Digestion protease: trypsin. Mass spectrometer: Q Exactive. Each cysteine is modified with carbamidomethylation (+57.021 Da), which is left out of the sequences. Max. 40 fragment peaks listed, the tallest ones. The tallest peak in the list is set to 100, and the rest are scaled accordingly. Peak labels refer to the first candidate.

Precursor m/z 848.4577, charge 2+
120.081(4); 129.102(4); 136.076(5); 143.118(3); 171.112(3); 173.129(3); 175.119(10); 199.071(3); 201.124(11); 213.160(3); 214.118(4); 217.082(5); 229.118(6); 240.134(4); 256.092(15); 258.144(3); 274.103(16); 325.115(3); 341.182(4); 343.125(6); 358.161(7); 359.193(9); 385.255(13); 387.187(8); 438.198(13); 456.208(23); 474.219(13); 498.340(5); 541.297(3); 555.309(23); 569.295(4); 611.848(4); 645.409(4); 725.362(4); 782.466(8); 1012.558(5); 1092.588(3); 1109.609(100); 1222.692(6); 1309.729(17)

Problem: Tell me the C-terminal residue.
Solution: R (arginine).

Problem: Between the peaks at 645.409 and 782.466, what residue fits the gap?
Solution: Measured gap 137.057 versus residue mass 137.059: a match to histidine (H).

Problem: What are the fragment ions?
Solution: imm. F (120.081), internal GL-CO (143.118), internal GL (171.112), internal LS-CO (173.129), y_1 (175.119), b_2-H2O (199.071), internal LS (201.124), b_2 (217.082), internal GLS-H2O (240.134), b_3-H2O (256.092), internal GLS (258.144), b_3 (274.103), a_4 (359.193), y_3 (385.255), b_4 (387.187), b_5-H2O (456.208), b_5 (474.219), y_4 (498.340), y_9++ (555.309), b_6-H2O (569.295), y_10++ (611.848), y_5 (645.409), internal PTEHFL (725.362), y_6 (782.466), y_8 (1012.558), y_9-NH3 (1092.588), y_9 (1109.609), y_10 (1222.692), y_11 (1309.729)

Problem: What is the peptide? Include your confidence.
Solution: DTGLSIPTEHFLPIR, probability 99%